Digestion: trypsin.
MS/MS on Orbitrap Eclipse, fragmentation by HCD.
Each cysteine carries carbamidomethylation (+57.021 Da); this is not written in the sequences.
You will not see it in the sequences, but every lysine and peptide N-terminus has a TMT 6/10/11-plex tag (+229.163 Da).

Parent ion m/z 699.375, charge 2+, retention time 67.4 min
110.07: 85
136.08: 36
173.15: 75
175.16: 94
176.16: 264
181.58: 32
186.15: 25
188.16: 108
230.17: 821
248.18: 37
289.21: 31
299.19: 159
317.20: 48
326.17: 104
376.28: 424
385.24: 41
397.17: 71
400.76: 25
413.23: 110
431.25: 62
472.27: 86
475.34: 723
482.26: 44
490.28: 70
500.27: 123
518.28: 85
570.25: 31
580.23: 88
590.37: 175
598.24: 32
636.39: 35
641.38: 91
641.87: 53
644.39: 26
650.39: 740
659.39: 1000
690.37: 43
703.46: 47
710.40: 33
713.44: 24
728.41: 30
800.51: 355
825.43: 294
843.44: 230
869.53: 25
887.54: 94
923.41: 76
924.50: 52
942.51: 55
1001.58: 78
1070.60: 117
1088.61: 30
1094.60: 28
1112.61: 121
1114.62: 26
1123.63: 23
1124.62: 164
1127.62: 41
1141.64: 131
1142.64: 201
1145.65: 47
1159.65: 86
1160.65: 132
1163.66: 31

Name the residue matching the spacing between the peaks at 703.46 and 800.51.
The separation is 97.05, consistent with proline (P) at residue mass 97.05.

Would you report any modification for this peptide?
Yes - phosphorylation on S1.

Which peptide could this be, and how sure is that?
S(+79.97)NSPLDVK (0.98)

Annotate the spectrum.
tag ion at 230.17; precursor-H3PO4 2+ at 650.39; y_2 at 475.34; y_1 at 376.28; y_5 at 800.51; b_6-H3PO4 at 825.43; y_3 at 590.37; b_3-H3PO4 at 500.27; b_2-H3PO4 at 413.23; internal-PLD at 326.17; y_6 at 887.54; b_3-H2O at 580.23; y_7 at 1001.58; b_6 at 923.41; b_1 at 397.17; b_7-H3PO4 at 924.50; y_4 at 703.46; precursor-H2O 2+ at 690.37; b_5-H3PO4 at 710.40; b_3 at 598.24; a_3 at 570.25; y_5 2+ at 400.76; y_6-H2O at 869.53

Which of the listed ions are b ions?
b1, b3 and b6.

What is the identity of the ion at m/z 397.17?
Assignment for m/z 397.17: b_1, i.e. the first residue (S), charge 1+.

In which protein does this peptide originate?
Succinate dehydrogenase subunit 4, putative (PF3D7_1010300, Q8IJU2), residues 104 to 111.